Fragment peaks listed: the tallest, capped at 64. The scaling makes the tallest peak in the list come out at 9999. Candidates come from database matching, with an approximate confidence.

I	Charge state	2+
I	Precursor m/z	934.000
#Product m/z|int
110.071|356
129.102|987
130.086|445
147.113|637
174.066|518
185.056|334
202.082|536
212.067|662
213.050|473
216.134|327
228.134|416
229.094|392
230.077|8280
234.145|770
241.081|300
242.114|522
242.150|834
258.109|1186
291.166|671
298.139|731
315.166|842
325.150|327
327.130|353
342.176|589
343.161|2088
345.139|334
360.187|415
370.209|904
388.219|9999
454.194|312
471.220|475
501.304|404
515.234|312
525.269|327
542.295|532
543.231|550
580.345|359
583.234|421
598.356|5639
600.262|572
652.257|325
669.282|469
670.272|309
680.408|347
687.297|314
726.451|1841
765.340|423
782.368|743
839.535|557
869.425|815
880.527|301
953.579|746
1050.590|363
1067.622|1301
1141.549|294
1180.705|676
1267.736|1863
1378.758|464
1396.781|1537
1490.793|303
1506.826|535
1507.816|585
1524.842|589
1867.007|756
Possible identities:
1. DNIQESLNNLKPLPGSK: 0.99
Mods: none; Molecular formula: C80H135N23O28; Theoretical neutral mass: 1865.9847 Da; Bond coverage: 15 of 16; Precursor neutral mass: 1865.985 Da
Peak annotations: y1-H2O 129.102 | y1-NH3 130.086 | y1 147.113 | a2 202.082 | b2-H2O 212.067 | b2-NH3 213.050 | y2-H2O 216.134 | int(NI) 228.134 | int(NN) 229.094 | b2 230.077 | y2 234.145 | int(PGS) 242.114 | int(IQ) 242.150 | int(QE) 258.109 | y3 291.166 | a3 315.166 | b3-H2O 325.150 | int(QES-H2O) 327.130 | int(LNN) 342.176 | b3 343.161 | int(QES) 345.139 | y4-H2O 370.209 | y4 388.219 | b4-NH3 454.194 | b4 471.220 | y5 501.304 | y6-H2O 580.345 | b5-NH3 583.234 | y6 598.356 | b5 600.262 | b6-H2O 669.282 | b6-NH3 670.272 | b6 687.297 | y7 726.451 | b7-H2O 782.368 | y8 839.535 | y9 953.579 | y10-NH3 1050.590 | y10 1067.622 | b10 1141.549 | y11 1180.705 | y12 1267.736 | y13-H2O 1378.758 | y13 1396.781 | y14-H2O 1506.826 | y14-NH3 1507.816 | y14 1524.842

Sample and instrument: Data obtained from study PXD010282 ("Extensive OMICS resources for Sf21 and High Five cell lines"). Species listed for the study: Spodoptera frugiperda and Trichoplusia ni. Experimental condition: strain: Sf21; material: cells; extract: tryptic peptides, high pH reversed-phase prefractionated; method: MaxQuant Andromeda peak list, HCD FTMS. Proteins were cut into peptides with trypsin. Multiply charged fragments may be listed at their singly charged m/z, since the data were charge-deconvoluted.